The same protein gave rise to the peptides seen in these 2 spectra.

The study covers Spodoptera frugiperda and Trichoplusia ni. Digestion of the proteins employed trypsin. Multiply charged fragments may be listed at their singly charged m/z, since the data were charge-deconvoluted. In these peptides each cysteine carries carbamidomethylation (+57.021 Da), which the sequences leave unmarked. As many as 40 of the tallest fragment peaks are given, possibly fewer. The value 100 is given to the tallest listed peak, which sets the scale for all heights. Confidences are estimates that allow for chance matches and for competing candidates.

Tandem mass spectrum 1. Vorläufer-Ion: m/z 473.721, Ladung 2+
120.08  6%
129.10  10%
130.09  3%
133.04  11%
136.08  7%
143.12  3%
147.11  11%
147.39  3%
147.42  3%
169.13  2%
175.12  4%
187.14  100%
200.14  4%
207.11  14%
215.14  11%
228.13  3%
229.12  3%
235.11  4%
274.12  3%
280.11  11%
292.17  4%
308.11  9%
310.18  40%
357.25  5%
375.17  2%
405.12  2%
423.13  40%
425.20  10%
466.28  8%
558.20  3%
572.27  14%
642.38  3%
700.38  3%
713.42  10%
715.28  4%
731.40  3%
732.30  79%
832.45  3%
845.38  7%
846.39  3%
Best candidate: TLCFDYK
Est. probability: 99%
Fragment matches: {"y1": 147.11, "y2": 310.18, "y3": 425.20, "y4": 572.27, "y5": 732.30, "y6": 845.38, "b2": 215.14, "b3": 375.17, "y1-H2O": 129.10, "y1-NH3": 130.09, "y2-H2O": 292.17, "y5-NH3": 715.28, "a2": 187.14, "internal LC": 274.12, "internal CF-CO": 280.11, "internal CF": 308.11, "internal CFD": 423.13, "imm. F": 120.08, "imm. C(cam)": 133.04, "imm. Y": 136.08}

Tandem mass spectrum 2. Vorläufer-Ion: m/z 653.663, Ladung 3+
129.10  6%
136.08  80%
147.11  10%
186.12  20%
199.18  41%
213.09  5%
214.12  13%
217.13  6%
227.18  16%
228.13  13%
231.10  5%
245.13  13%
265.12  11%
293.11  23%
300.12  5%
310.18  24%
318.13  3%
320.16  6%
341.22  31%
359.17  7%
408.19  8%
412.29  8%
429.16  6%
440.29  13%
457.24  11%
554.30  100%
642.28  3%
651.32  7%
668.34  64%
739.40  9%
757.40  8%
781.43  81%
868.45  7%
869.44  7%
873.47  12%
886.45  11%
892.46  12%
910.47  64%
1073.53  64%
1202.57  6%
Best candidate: LINVSETEYEINPFYK
Est. probability: 99%
Fragment matches: {"y1": 147.11, "y2": 310.18, "y3": 457.24, "y4": 554.30, "y5": 668.34, "y6": 781.43, "y7": 910.47, "y8": 1073.53, "y9": 1202.57, "b2": 227.18, "b3": 341.22, "b4": 440.29, "b7": 757.40, "b8": 886.45, "y1-H2O": 129.10, "y5-NH3": 651.32, "y7-H2O": 892.46, "b7-H2O": 739.40, "b8-H2O": 868.45, "a2": 199.18, "a4": 412.29, "internal NV-CO": 186.12, "internal ET-H2O": 213.09, "internal NV": 214.12, "internal PF-CO": 217.13, "internal IN": 228.13, "internal ET": 231.10, "internal PF": 245.13, "internal EY-CO": 265.12, "internal EY": 293.11, "internal SET-H2O": 300.12, "internal SET": 318.13, "internal NPF": 359.17, "internal PFY": 408.19, "imm. Y": 136.08}

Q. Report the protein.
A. X-ray repair cross-complementing protein 6-like (LOC113494785, A0A7E5VL89, Trichoplusia ni).

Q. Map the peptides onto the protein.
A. LINVSETEYEINPFYK (166-181), TLCFDYK (447-453).

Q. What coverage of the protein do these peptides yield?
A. Coverage 4% (23/588 residues).